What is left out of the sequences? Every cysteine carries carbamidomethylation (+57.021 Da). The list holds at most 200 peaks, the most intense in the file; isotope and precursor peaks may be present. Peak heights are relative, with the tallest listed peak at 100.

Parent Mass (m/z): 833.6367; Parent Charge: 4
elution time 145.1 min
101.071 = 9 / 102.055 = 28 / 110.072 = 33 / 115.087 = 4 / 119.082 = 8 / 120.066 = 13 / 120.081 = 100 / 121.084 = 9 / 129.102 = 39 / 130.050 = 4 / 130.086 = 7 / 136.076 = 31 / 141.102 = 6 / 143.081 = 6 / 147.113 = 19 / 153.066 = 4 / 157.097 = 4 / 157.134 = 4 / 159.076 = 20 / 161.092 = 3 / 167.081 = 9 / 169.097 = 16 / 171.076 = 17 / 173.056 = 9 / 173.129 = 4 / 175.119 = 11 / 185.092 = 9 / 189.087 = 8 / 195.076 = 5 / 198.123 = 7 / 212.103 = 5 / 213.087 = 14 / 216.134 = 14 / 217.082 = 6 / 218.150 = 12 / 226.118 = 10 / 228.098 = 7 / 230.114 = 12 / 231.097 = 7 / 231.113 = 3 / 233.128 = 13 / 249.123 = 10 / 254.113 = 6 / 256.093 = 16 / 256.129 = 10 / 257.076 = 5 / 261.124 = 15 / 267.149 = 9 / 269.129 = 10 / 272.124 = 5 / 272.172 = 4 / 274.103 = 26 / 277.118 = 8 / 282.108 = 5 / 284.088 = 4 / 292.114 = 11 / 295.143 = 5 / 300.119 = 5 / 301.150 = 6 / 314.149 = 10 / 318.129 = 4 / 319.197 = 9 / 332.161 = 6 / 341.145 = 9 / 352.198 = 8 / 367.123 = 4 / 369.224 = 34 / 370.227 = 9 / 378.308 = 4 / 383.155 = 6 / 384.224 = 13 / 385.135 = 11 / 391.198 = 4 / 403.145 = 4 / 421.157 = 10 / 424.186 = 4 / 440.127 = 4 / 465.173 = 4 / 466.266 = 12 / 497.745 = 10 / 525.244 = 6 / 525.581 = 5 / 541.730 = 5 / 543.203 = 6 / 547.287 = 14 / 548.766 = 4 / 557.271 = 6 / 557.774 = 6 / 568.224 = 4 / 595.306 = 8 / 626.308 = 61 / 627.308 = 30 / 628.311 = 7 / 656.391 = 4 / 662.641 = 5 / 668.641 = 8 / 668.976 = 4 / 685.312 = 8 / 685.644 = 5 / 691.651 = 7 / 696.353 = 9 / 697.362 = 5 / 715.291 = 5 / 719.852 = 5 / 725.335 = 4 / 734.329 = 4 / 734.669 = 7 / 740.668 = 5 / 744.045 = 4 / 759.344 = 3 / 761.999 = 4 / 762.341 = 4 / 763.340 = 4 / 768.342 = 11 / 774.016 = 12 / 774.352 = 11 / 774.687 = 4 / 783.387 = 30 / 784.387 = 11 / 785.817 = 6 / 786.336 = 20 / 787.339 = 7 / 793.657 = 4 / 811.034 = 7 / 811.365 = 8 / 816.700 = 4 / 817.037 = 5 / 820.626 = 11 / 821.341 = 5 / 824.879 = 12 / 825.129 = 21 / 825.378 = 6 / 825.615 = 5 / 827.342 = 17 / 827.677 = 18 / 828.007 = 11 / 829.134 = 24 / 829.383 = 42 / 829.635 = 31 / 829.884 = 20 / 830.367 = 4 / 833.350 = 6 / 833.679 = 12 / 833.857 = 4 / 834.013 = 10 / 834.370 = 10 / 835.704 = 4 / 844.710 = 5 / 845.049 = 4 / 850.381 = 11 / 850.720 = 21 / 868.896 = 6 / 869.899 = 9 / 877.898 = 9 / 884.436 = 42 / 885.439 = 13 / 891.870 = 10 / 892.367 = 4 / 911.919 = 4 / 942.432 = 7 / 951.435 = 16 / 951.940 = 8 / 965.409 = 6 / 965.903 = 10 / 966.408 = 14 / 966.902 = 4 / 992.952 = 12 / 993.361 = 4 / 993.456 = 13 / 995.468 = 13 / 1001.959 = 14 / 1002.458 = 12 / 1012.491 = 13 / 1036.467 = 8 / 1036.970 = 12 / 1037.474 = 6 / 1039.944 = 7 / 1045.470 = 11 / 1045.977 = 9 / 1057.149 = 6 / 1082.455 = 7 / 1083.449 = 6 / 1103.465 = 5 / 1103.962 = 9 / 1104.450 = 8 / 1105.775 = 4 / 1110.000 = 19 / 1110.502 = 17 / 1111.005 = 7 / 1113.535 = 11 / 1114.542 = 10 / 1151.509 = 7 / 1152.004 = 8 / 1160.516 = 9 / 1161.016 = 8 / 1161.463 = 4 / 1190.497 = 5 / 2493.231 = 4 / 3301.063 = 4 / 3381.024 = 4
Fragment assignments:
ion	m/z
y1 +K	147.113
y2 +A	218.150
y3 +T	319.197
y4 +F	466.266
y5 +E	595.306
y6 +T	696.353
y7 +S	783.387
y8 +T	884.436
y9 +Q	1012.491
y10 +T	1113.535
y10 2+	557.271
b2 +YP	261.124
b3 +A	332.161
b5 +SK	547.287
b13 2+	719.852
b17 2+	877.898
b18 2+ +F	951.435
b19 2+ +T	1001.959
b20 2+ +S	1045.470
b21 2+ +E	1110.000
b22 2+ +T	1160.516
b22 3+	774.016
b23 3+ +Q	816.700
b24 3+ +T	850.381
y1-H2O	129.102
y1-NH3	130.086
y9-NH3	995.468
y9-H2O 2+	497.745
y10-NH3 2+	548.766
b3-H2O	314.149
b17-H2O 2+	868.896
b18-H2O 2+	942.432
b19-H2O 2+	992.952
b20-H2O 2+	1036.467
b20-NH3 2+	1036.970
b22-H2O 2+	1151.509
a2	233.128
precursor-H2O 4+	829.134
precursor-NH3 4+	829.383
internal PA-CO	141.102
internal AS	159.076
internal TS-CO	161.092
internal PA	169.097
internal TS-H2O	171.076
internal GD	173.056
internal TS	189.087
internal PQ-CO	198.123
internal TQ-H2O	212.103
internal ET-H2O	213.087
internal SK	216.134
internal SE	217.082
internal PQ	226.118
internal TQ	230.114
internal ET	231.097
internal FT-H2O	231.113
internal FT	249.123
internal PAS	256.129
internal EF	277.118
internal TSE-H2O	300.119
internal TSE	318.129
internal PQD	341.145
internal PASK	384.224
internal PQDSD	543.203
imm(Q)	101.071
imm(E)	102.055
imm(H)	110.072
imm(F)	120.081
imm(Y)	136.076
imm(F) M+1	121.084
y10 2+ M+1	557.774
y6 M+1	697.362
b22 3+ M+1	774.352
b22 3+ M+2	774.687
y7 M+1	784.387
b23 3+ M+1	817.037
precursor-NH3 4+ M+1	829.635
precursor-NH3 4+ M+2	829.884
b24 3+ M+1	850.720
y8 M+1	885.439
b18 2+ M+1	951.940
b19-H2O 2+ M+1	993.456
b19 2+ M+1	1002.458
b20-NH3 2+ M+1	1037.474
b20 2+ M+1	1045.977
b21 2+ M+1	1110.502
b21 2+ M+2	1111.005
y10 M+1	1114.542
b22-H2O 2+ M+1	1152.004
b22 2+ M+1	1161.016
Peptide call: YPASKPQDSDVLHGDGSFTSETQTSTEFTAK
How sure: near certain
Lower-ranked matches: none found
Modifications: none
Molecular formula: C143H215N37O55
Matched intensity: 57%
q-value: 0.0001
Neutral mass: 3330.518 Da
Stretches of unproven order: Y1-P2, S4-K5, P6-H13, G14-S17

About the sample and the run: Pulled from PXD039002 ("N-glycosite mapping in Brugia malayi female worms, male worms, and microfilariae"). The sample comes from Brugia malayi. Experimental condition: material: whole worms; time: adult male; treatment: PNGase F deglycosylation in 18O water; extract: total tryptic peptides (no enrichment). Digest: trypsin. Data acquired on Q Exactive.